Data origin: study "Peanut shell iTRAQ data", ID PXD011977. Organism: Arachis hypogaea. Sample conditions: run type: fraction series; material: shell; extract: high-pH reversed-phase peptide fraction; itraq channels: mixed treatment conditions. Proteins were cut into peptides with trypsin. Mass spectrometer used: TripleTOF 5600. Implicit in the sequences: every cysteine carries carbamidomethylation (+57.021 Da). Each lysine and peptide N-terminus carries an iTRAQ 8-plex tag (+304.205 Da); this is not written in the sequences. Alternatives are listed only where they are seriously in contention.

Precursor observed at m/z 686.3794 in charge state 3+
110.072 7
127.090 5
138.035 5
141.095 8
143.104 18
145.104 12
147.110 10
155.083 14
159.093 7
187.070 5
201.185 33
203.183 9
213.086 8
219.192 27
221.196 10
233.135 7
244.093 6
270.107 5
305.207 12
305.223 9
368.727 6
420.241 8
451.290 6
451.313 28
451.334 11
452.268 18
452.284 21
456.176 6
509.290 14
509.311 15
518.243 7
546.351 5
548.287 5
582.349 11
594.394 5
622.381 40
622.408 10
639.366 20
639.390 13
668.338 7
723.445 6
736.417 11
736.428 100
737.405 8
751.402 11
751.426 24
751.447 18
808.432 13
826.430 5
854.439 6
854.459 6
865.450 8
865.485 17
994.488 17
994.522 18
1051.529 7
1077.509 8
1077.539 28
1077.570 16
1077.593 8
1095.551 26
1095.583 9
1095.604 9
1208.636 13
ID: FGLEGGETLIPGMK
Match confidence: 99%
Formula: C79[13C]14H153N21[15N]2O26S
Precursor error: -15.8 ppm
Share of listed intensity explained: 45%
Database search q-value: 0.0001
Neutral mass: 2056.116 Da
Peak annotations: 155.083 -> internal PG, 187.070 -> internal EG, 244.093 -> internal EGG, 368.727 -> y4 2+, 451.313 -> y1, 452.284 -> b1, 509.311 -> b2, 582.349 -> y2, 594.394 -> a3, 622.381 -> b3, 639.390 -> y3, 736.428 -> y4, 751.426 -> b4, 865.485 -> b6, 994.522 -> b7, 1077.539 -> b8-H2O, 1095.551 -> b8, 1208.636 -> b9